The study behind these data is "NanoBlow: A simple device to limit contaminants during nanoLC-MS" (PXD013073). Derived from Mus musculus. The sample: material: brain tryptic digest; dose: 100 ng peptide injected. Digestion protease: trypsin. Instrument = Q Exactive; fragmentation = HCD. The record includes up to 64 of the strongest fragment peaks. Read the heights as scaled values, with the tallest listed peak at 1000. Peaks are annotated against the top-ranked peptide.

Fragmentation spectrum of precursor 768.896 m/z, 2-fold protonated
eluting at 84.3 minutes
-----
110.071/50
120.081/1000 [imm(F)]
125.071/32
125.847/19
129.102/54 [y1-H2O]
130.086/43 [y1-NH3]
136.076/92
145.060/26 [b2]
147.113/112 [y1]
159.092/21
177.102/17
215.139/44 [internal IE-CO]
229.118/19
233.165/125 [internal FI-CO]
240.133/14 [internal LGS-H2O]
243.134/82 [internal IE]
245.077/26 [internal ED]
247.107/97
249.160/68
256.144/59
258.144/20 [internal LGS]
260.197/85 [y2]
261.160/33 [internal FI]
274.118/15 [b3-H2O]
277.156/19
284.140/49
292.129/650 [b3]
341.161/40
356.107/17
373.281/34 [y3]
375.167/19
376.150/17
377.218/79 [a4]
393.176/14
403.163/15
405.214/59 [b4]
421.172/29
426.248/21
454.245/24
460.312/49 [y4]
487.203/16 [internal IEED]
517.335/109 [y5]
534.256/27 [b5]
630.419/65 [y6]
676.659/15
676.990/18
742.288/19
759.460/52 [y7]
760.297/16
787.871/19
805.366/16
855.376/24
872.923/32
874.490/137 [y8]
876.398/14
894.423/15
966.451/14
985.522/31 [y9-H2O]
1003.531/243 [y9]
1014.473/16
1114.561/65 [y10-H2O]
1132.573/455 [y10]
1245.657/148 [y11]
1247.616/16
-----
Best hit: SGFIEEDELGSILK
Confidence: secure, 99%
Modified residues: none
Molecular formula: C68H109N15O25
Theoretical neutral mass: 1535.7719 Da
Explained intensity: 80%
Bond coverage: 12 of 13
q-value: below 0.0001
Protein: Parvalbumin alpha (Pvalb, P32848)
Location: 56-69
Species: Mus musculus
Measured neutral mass: 1535.777 Da
Residues the ladder does not order: S1-G2